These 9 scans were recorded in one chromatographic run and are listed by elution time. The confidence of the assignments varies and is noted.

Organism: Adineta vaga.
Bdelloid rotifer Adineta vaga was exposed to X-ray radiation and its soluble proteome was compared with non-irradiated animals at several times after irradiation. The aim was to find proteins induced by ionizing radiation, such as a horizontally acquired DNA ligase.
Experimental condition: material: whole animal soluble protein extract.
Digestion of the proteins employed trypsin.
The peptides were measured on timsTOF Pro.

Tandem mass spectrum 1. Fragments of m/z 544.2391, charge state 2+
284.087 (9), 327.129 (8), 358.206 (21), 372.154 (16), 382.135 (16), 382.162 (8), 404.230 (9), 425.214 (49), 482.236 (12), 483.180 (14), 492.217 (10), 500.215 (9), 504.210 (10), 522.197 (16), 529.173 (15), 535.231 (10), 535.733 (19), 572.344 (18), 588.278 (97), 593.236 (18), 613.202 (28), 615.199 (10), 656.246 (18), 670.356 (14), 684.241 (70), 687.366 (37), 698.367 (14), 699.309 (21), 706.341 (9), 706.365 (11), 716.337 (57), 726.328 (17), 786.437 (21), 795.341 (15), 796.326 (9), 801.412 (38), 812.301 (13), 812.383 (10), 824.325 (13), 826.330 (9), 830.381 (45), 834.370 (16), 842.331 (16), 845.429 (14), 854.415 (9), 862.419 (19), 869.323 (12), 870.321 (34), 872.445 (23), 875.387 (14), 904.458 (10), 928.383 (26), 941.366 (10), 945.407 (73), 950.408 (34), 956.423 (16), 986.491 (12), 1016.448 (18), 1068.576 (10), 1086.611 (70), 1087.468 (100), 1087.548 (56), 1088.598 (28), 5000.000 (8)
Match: HDEAC(cam)AWAK
Reliability: 90%
Formula: C46H66N14O15S
Marked peaks:
404.230 → y3
706.341 → y6
950.408 → y8
382.135 → b3
613.202 → b5
684.241 → b6
870.321 → b7
941.366 → b8
656.246 → a6
842.331 → a7
535.231 → precursor-H2O++
1087.468 → precursor

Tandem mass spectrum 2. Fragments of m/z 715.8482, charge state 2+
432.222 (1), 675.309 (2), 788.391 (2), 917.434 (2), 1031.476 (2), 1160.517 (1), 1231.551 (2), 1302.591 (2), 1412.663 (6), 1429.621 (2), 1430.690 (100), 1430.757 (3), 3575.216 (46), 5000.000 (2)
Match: KAAENELNEAADR
Reliability: 90%
Formula: C57H95N19O24
Marked peaks:
432.222 → y4
675.309 → y6
788.391 → y7
917.434 → y8
1031.476 → y9
1160.517 → y10
1231.551 → y11
1302.591 → y12
1430.690 → precursor

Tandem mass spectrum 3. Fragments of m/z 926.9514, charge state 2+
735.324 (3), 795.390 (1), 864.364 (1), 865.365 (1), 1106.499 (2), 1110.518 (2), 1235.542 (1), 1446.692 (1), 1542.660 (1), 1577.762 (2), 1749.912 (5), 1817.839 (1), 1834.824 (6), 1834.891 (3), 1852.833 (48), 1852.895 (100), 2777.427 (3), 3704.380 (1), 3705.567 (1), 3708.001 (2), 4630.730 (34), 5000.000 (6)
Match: FQITKEELESGEDTAR
Reliability: 90%
Formula: C78H125N21O31
Marked peaks:
735.324 → y7
864.364 → y8
1106.499 → y10
1235.542 → y11
1577.762 → y14
1446.692 → y13-H2O
1852.895 → precursor

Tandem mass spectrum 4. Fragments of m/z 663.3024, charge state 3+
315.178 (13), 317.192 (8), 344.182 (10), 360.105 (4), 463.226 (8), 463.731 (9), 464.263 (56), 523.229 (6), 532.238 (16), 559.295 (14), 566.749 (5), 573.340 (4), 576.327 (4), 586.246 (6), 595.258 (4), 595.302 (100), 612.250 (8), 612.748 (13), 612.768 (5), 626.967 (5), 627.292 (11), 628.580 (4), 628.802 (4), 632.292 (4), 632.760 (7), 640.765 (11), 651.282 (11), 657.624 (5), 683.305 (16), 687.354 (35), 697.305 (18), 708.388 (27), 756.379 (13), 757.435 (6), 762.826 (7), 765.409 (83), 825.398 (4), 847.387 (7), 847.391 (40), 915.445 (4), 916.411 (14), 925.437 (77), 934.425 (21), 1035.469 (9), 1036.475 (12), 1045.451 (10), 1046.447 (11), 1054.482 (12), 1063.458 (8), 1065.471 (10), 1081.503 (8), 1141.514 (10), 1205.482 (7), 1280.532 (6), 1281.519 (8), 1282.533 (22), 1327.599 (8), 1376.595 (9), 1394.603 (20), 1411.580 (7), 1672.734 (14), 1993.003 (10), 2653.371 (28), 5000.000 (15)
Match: GTRPFQC(cam)SEC(cam)GLMFAAR
Reliability: 99%
Formula: C83H130N26O25S3
Marked peaks:
317.192 → y3
464.263 → y4
595.302 → y5
708.388 → y6
765.409 → y7
925.437 → y8
463.226 → y8++
1054.482 → y9
1141.514 → y10
651.282 → y11++
315.178 → b3
559.295 → b5
687.354 → b6
344.182 → b6++
847.387 → b7
934.425 → b8
1063.458 → b9
532.238 → b9++
612.250 → b10++
1280.532 → b11
640.765 → b11++
697.305 → b12++
762.826 → b13++
1036.475 → y9-H2O
1411.580 → y12-H2O
916.411 → b8-H2O
1045.451 → b9-H2O
1046.447 → b9-NH3
523.229 → b9-H2O++
1205.482 → b10-H2O
1376.595 → b12-NH3
1035.469 → a9
657.624 → precursor-NH3+++
463.731 → y8++ 13C

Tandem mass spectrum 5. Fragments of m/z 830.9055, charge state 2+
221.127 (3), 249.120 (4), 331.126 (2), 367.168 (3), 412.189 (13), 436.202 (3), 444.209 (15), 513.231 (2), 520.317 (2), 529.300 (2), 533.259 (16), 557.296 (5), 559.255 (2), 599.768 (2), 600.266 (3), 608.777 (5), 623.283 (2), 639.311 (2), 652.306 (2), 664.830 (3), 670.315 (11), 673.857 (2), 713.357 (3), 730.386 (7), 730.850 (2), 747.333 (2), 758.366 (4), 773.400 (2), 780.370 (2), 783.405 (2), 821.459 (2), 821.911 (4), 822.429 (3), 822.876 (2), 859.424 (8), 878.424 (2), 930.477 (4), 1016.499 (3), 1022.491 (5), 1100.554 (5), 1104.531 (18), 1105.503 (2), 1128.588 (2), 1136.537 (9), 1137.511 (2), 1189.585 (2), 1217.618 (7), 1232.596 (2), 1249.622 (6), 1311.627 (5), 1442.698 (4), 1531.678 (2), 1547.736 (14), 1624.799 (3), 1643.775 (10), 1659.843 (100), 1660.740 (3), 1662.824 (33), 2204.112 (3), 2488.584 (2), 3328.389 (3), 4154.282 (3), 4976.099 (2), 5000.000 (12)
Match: ISDQISSFIHPSSDK
Reliability: 90%
Formula: C72H113N19O26
Marked peaks:
436.202 → y4
533.259 → y5
670.315 → y6
783.405 → y7
930.477 → y8
1104.531 → y10
1217.618 → y11
730.850 → y13++
1547.736 → y14
444.209 → b4
557.296 → b5
878.424 → b8
1128.588 → b10
652.306 → y6-H2O
664.830 → y12-NH3++
1442.698 → y13-H2O
713.357 → b7-H2O
529.300 → a5
821.911 → precursor-H2O++
331.126 → int SDQ

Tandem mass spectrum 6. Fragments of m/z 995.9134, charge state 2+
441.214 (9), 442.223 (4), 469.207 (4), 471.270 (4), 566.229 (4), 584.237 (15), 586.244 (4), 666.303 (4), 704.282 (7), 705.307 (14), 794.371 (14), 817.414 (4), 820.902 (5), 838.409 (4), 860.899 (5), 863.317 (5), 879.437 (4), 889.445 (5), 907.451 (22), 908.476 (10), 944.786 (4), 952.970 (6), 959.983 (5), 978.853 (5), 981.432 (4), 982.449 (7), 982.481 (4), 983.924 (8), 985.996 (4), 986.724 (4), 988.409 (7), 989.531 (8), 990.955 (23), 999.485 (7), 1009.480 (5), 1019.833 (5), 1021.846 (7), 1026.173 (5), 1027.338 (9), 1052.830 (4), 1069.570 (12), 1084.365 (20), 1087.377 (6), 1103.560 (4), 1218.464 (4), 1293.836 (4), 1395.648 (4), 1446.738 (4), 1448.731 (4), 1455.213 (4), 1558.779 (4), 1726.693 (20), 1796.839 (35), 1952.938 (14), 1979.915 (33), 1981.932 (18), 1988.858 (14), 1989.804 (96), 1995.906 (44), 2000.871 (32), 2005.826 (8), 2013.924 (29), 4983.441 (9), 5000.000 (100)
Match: TYGFDPLIGC(cam)EDC(cam)QC(cam)R
Reliability: 90%
Formula: C82H123N23O29S3
Marked peaks:
1027.338 → y7
1084.365 → y8
704.282 → y11++
1726.693 → y14
469.207 → b4
584.237 → b5
794.371 → b7
907.451 → b8
566.229 → b5-H2O
889.445 → b8-H2O
441.214 → a4

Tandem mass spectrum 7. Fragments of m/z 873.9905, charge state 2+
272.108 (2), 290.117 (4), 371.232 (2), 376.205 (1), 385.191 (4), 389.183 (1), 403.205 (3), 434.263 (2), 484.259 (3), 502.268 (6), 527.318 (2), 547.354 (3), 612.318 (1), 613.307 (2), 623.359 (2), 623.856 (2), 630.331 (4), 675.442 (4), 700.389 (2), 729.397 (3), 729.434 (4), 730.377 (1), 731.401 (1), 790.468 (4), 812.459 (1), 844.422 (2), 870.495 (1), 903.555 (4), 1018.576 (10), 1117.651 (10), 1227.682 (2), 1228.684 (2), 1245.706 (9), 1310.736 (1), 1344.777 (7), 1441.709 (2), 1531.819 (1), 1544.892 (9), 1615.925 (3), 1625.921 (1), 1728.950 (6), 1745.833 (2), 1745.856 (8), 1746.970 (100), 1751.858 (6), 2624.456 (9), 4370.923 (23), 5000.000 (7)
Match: MASLVQVDIDKLSVTK
Reliability: 65%
Next best: MASLVQVDLDKLSVTK [35%]
Leucine and isoleucine cannot be told apart here.
Marked peaks (best match):
434.263 → y4
547.354 → y5
675.442 → y6
790.468 → y7
903.555 → y8
1018.576 → y9
1117.651 → y10
1245.706 → y11
623.359 → y11++
1344.777 → y12
729.434 → y13++
1544.892 → y14
1615.925 → y15
290.117 → b3
403.205 → b4
502.268 → b5
630.331 → b6
729.397 → b7
844.422 → b8
1227.682 → y11-H2O
1228.684 → y11-NH3
272.108 → b3-H2O
385.191 → b4-H2O
484.259 → b5-H2O
612.318 → b6-H2O
613.307 → b6-NH3
1746.970 → precursor
371.232 → int ASLV
623.856 → y11++ 13C

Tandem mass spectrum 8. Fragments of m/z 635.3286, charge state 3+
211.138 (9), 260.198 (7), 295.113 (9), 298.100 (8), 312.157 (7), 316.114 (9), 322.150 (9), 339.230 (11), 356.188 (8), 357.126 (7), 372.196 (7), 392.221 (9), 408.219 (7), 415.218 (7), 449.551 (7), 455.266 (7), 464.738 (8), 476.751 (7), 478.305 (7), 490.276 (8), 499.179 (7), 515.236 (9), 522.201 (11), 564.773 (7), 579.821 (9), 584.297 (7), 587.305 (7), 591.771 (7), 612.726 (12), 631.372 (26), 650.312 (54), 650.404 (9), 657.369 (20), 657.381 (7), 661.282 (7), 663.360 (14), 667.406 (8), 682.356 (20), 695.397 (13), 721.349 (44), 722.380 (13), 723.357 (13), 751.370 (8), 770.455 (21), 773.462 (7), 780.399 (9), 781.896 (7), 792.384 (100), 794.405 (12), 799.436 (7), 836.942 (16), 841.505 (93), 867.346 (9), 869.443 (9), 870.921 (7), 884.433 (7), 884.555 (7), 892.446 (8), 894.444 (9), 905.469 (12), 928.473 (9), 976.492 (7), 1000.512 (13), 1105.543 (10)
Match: VNQIGSVTEAIAAC(cam)IMAR
Reliability: 99%
Formula: C79H138N24O26S2
Marked peaks:
490.276 → y4
650.312 → y5
721.349 → y6
792.384 → y7
905.469 → y8
976.492 → y9
1105.543 → y10
781.896 → y15++
455.266 → b4
799.436 → b8
928.473 → b9
836.942 → y16-H2O++
894.444 → y17-NH3++
415.218 → int TEAI

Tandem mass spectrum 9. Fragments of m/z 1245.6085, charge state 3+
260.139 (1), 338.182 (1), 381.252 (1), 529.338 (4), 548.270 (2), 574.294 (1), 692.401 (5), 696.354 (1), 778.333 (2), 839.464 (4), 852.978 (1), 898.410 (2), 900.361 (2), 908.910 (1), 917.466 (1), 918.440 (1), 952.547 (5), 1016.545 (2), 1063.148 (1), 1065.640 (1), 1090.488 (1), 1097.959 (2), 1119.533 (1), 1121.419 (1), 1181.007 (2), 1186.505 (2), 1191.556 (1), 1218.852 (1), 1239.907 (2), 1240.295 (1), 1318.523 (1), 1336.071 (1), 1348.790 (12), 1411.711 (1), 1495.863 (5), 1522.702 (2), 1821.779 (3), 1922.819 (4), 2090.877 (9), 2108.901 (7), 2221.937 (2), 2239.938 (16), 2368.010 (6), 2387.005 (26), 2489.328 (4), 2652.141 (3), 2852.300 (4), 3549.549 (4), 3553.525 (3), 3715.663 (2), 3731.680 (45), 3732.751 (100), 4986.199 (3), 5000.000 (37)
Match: GGLLGEDYGGHSFWDTETWMFPSVLIFYPTLAK
Reliability: 90%
Formula: C178H248N38O49S
Marked peaks:
529.338 → y5
692.401 → y6
839.464 → y7
952.547 → y8
1065.640 → y9
1348.790 → y12
1495.863 → y13
1821.779 → b17
1922.819 → b18
2108.901 → b19
2239.938 → b20
2387.005 → b21
2090.877 → b19-H2O
2221.937 → b20-H2O
2652.141 → b24-H2O
1239.907 → precursor-NH3+++